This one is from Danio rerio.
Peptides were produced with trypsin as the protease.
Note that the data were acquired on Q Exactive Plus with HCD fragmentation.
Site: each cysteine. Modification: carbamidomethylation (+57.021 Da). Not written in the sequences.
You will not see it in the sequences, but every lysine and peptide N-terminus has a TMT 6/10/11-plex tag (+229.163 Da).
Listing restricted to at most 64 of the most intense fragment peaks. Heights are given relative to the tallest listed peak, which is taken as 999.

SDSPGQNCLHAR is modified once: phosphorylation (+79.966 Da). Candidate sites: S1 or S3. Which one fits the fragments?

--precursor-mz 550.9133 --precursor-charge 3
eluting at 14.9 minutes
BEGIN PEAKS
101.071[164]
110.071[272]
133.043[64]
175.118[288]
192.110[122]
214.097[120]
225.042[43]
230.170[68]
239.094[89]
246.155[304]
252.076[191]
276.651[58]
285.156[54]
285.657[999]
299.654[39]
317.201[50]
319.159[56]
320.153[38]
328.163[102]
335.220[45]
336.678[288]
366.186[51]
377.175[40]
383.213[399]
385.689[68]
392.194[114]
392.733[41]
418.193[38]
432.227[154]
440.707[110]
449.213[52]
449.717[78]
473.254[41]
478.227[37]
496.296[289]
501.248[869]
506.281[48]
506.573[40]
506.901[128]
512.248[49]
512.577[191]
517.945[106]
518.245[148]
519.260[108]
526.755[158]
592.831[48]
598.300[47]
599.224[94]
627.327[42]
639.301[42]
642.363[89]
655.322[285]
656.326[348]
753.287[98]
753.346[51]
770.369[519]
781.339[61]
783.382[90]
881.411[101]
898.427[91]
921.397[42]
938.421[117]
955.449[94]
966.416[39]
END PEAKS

Answer: S3 (SDS(ph)PGQNCLHAR). The fragment evidence, b1 at 317.201 and b2 at 432.227, agrees with S3 but not with S1.

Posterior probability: 99%
Fragment annotation:
101.071 immonium Q
110.071 immonium H
133.043 immonium C(cam)
175.118 y1
192.110 y3 2+
230.170 intact tag
246.155 y2
317.201 b1
320.153 y5-NH3 2+
366.186 y3-NH3
377.175 y6-NH3 2+
383.213 y3
385.689 y6 2+
432.227 b2
449.717 y7 2+
478.227 y8 2+
496.296 y4
501.248 b3-H3PO4
526.755 y9 2+
598.300 b4-H3PO4
599.224 b3
639.301 y5-NH3
655.322 b5-H3PO4
656.326 y5
753.346 y6-NH3
770.369 y6
783.382 b6-H3PO4
898.427 y7
938.421 y8-NH3
955.449 y8